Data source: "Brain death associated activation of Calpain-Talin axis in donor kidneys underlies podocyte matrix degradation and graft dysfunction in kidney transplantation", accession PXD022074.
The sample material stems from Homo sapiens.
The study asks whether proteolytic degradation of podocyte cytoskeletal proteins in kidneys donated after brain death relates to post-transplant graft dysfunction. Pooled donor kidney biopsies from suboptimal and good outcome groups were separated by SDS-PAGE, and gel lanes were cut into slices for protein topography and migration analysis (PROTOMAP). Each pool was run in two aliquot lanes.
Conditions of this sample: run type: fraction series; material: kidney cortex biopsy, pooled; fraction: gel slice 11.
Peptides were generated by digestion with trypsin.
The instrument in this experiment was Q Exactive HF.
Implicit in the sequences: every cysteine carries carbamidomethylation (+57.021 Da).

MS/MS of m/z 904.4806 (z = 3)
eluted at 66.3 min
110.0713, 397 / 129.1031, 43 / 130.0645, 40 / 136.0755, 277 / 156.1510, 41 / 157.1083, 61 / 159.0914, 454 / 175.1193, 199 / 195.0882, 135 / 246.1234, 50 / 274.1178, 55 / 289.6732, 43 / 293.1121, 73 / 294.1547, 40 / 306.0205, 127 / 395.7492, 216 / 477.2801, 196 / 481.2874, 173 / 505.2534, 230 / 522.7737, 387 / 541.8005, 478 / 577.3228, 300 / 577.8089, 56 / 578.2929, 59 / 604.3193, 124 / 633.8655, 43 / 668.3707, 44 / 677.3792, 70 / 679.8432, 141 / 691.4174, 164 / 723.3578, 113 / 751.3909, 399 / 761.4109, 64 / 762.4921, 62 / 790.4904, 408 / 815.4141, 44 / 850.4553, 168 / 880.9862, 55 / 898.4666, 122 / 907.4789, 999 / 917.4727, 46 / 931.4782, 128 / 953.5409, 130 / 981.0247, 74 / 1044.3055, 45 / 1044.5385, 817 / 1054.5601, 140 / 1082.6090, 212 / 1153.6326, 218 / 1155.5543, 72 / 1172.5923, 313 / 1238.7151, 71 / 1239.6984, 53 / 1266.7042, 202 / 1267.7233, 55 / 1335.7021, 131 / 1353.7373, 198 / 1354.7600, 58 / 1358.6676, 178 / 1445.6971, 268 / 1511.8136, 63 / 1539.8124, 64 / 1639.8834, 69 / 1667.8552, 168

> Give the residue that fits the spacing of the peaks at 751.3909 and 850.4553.
The interval measures 99.0644 and matches valine (V), residue mass 99.0684.

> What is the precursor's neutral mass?
First m/z − 1.00728, then × 3: 2710.420 Da.

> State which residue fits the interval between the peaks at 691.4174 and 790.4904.
A gap of 99.0730 fits valine (V), residue mass 99.0684.

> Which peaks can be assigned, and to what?
y1 +R (175.12) | y5 (505.25) | y6 +V (604.32) | y7 +F (751.39) | y8 +V (850.46) | y9 +G (907.48) | y10 +H (1044.54) | y10²⁺ (522.77) | y11 +Q (1172.59) | y12 +W (1358.67) | y12²⁺ (679.84) | y13 +S (1445.70) | y13²⁺ (723.36) | y15²⁺ +AL (815.41) | b5 (481.29) | b6²⁺ +P (289.67) | b7 +L (691.42) | b8 +V (790.49) | b8²⁺ (395.75) | b9 +Y (953.54) | b9²⁺ (477.28) | b10 +E (1082.61) | b10²⁺ (541.80) | b11 +A (1153.63) | b11²⁺ (577.32) | b12 +L (1266.70) | b12²⁺ (633.87) | b13 +S (1353.74) | b13²⁺ (677.38) | b14 +W (1539.81) | b17²⁺ +QHG (931.48) | b18²⁺ +V (981.02) | b19²⁺ +F (1054.56) | y1-H2O (157.11) | y6-NH3²⁺ (294.15) | y11-NH3 (1155.55) | y11-NH3²⁺ (578.29) | b13-H2O²⁺ (668.37) | b14-H2O²⁺ (761.41) | a8 (762.49) | a12 (1238.72) | prec-H2O³⁺ (898.47) | internal HG (195.09) | internal SW-CO (246.12) | internal SW (274.12) | internal YE (293.11) | imm H (110.07) | imm Y (136.08) | imm W (159.09)

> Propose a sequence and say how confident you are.
RPAGVPLVYEALSWQHGVFVGAAMR
Conf.: very high

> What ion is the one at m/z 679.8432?
Peak m/z 679.8432 -> y12²⁺: the last 12 residues (WQHGVFVGAAMR), charge 2+.

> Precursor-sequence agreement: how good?
Theory gives m/z 904.4795; the error is then +1.2 ppm.

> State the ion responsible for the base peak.
m/z 907.4789 is identified as y9, representing the last 9 residues (GVFVGAAMR), charge 1+.